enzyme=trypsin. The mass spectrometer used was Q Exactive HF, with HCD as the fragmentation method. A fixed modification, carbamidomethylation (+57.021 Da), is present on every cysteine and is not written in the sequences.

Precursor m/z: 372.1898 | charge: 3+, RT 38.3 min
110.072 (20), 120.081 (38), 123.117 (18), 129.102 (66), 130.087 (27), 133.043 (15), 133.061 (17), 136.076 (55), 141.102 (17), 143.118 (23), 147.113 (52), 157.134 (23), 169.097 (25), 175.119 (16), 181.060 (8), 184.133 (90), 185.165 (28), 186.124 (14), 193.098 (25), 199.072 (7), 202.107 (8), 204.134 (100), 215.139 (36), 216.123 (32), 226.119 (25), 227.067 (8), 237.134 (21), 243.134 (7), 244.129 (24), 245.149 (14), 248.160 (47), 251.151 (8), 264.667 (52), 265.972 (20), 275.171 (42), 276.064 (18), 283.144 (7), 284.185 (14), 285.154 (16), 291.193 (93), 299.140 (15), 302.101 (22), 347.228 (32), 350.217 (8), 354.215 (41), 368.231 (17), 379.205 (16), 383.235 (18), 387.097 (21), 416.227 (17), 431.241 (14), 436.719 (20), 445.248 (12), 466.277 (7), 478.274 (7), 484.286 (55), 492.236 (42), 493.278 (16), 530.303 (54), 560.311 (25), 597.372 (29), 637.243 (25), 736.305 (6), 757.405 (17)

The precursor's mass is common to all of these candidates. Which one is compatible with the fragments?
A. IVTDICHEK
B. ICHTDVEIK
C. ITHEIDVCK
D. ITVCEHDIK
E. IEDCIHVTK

It's E: IEDCIHVTK.

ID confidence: firm, 99%
Interpreted peaks: 129.10 y1-H2O; 484.29 y4; 147.11 y1; 248.16 y2; 492.24 y8-H2O++; 215.14 a2; 347.23 y3; 597.37 y5; 130.09 y1-NH3; 110.07 imm(H); 436.72 y7++; 757.41 y6; 379.21 y6++; 133.04 imm(C(cam)); 350.22 int. IHV; 466.28 y4-H2O; 243.13 b2